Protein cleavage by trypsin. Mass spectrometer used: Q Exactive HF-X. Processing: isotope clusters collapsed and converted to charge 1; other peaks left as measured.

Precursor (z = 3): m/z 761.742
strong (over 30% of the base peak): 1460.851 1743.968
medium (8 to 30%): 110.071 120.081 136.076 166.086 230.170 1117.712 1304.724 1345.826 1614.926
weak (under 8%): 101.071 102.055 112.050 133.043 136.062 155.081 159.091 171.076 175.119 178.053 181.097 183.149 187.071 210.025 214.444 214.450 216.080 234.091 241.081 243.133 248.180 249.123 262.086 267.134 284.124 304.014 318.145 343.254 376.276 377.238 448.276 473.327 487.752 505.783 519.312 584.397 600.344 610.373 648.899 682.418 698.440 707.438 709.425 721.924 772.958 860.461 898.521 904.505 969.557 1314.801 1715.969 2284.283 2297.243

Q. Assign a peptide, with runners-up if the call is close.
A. (tmt)-FAALQK(tmt)LDDPGEIC(cam)TF
Conf.: 0.99
Competing matches: none in contention

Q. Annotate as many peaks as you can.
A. y1+ = 166.086; y2+ = 267.134; b1+ = 377.238; b2+ = 448.276; b3+ = 519.312; b6+ = 1117.712; b8+ = 1345.826; b9+ = 1460.851; b11+ = 1614.926; b12+ = 1743.968; y2-H2O+ = 249.123; b9-H2O++ = 721.924; a12+ = 1715.969; int PG = 155.081; int GE = 187.071; int C(cam)T-CO = 234.091; int EI = 243.133; int C(cam)T = 262.086; int PGE = 284.124; imm(Q) = 101.071; imm(E) = 102.055; imm(F) = 120.081; imm(C(cam)) = 133.043; tag ion = 230.170

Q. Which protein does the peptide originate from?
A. Mucin-6 (MUC6, Q6W4X9), residues 200 to 215.

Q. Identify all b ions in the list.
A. b1, b2, b3, b6, b8, b9, b11 and b12.

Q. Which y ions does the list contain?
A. y1 and y2.

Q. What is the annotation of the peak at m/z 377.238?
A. The annotation at m/z 377.238 is b1+, which stands for the first residue (F), charge 1+.